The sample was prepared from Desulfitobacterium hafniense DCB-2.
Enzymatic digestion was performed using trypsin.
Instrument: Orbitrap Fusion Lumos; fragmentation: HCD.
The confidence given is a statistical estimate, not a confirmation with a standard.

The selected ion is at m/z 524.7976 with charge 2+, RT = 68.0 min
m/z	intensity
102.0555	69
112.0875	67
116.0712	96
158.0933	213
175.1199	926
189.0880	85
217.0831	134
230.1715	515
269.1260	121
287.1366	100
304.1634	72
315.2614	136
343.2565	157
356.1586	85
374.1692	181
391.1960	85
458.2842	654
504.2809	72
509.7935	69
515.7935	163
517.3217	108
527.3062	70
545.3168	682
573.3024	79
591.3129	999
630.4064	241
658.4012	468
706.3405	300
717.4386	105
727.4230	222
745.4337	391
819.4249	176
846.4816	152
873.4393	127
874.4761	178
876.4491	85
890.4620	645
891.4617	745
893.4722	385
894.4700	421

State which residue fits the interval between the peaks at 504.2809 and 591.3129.
That is a gap of 87.0320, so it matches serine (S) (residue mass 87.0320).

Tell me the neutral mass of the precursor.
1047.581 Da, i.e. (m/z − 1.00728) × 2.

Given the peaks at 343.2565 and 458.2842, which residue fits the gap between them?
The match is aspartate (D): gap 115.0277, residue mass 115.0269.

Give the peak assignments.
| m/z | ion |
|---|---|
| 175.1199 | y1 |
| 304.1634 | y2 |
| 391.1960 | y3 |
| 504.2809 | y4 |
| 591.3129 | y5 |
| 706.3405 | y6 |
| 343.2565 | b1 |
| 458.2842 | b2 |
| 545.3168 | b3 |
| 658.4012 | b4 |
| 745.4337 | b5 |
| 874.4761 | b6 |
| 158.0933 | y1-NH3 |
| 287.1366 | y2-NH3 |
| 374.1692 | y3-NH3 |
| 573.3024 | y5-H2O |
| 527.3062 | b3-H2O |
| 727.4230 | b5-H2O |
| 315.2614 | a1 |
| 517.3217 | a3 |
| 630.4064 | a4 |
| 717.4386 | a5 |
| 846.4816 | a6 |
| 515.7935 | prec-H2O(2+) |
| 189.0880 | int(SE-CO) |
| 217.0831 | int(SE) |
| 102.0555 | immonium E |
| 112.0875 | immonium R-NH3 |
| 230.1715 | cleaved tag |

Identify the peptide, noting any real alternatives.
1. (tmt)-LDSLSER (confidence 99%)

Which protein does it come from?
Exodeoxyribonuclease 7 large subunit (xseA, Q24V00), residues 320 to 326.

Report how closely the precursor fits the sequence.
Error +4.1 ppm vs. calculated m/z 524.7954.